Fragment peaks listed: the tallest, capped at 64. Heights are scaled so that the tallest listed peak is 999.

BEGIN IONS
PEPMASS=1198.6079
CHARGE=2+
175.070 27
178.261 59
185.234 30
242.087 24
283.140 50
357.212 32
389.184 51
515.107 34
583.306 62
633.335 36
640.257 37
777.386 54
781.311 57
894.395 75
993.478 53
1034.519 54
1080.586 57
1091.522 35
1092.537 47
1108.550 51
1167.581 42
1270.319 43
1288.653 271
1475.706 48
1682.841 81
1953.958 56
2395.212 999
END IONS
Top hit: DTILSAIEQHPVVVISGDTGC[Carbamidomethyl]GK (0.90)
PTMs: carbamidomethylation on C21; Elemental formula: C102H170N28O36S; Error: -1.7 ppm; Matched intensity: 30%; Backbone bonds with an ion: 6 of 22; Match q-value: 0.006
Fragment assignments: 357.212 = internal VISG, 583.306 = b6-H2O, 777.386 = y15²⁺, 781.311 = y8, 894.395 = y9, 1091.522 = b10-NH3, 1092.537 = y11, 1108.550 = b10, 1288.653 = y13, 1953.958 = y19

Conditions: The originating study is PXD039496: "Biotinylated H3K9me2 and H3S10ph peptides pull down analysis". Source species: Mus musculus. Digestion protease: trypsin. Acquisition instrument: Orbitrap Fusion Lumos. Fragment peaks have been charge-reduced to 1+ wherever their charge could be determined.